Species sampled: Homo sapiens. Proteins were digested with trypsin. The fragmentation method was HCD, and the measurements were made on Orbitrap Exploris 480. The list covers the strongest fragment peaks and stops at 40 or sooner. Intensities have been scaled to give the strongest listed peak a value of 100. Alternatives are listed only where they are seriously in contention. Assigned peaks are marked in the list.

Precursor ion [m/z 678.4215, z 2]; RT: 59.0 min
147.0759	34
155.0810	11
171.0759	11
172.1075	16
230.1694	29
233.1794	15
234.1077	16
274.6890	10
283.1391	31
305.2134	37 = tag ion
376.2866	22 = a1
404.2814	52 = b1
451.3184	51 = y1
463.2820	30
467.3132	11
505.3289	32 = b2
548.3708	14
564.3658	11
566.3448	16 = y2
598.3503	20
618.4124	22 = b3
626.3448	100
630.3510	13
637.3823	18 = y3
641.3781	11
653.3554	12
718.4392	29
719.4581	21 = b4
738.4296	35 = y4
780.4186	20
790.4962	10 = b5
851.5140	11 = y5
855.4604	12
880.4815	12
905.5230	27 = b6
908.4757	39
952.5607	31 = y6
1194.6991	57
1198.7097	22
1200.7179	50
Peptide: [TMTpro]-VTITADK[TMTpro]
How sure: tentative, 50%
Could also be: [TMTpro]-VTLTADK[TMTpro] (tentative, 50%)
Precursor neutral mass: 1354.828 Da